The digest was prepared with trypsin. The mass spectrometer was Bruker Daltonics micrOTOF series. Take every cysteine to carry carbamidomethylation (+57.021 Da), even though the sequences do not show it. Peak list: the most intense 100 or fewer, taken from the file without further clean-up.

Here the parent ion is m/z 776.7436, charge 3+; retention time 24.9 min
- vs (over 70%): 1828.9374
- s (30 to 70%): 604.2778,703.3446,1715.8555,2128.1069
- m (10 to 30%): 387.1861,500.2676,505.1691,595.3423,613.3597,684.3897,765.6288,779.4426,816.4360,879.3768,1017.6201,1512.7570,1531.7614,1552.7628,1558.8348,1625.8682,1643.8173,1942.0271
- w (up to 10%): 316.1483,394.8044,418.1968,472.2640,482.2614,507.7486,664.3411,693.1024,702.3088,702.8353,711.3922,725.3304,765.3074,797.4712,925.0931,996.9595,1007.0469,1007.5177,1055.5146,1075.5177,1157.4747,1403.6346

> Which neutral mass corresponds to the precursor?
By the relation M = (m/z − 1.00728) × 3, M is 2327.209 Da.

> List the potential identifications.
TVDAILALKPSDCQLVWGDAR (confidence 0.99)

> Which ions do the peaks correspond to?
mz,ion
418.1968,y4
604.2778,y5
703.3446,y6
816.4360,y7
1403.6346,y12
702.3088,y12 2+
1531.7614,y13
1715.8555,y15
1828.9374,y16
1942.0271,y17
1007.0469,y18 2+
2128.1069,y19
316.1483,b3
387.1861,b4
500.2676,b5
613.3597,b6
684.3897,b7
797.4712,b8
1512.7570,b14
1625.8682,b15
482.2614,b5-H2O
595.3423,b6-H2O

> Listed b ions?
b3, b4, b5, b6, b7, b8, b14 and b15.

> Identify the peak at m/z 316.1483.
The peak at m/z 316.1483 is the ion b3, which here means the first 3 residues (TVD), charge 1+.

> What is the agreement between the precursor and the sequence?
The error is +6.3 ppm relative to the theoretical m/z of 776.7387.

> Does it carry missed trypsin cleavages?
No missed cleavages.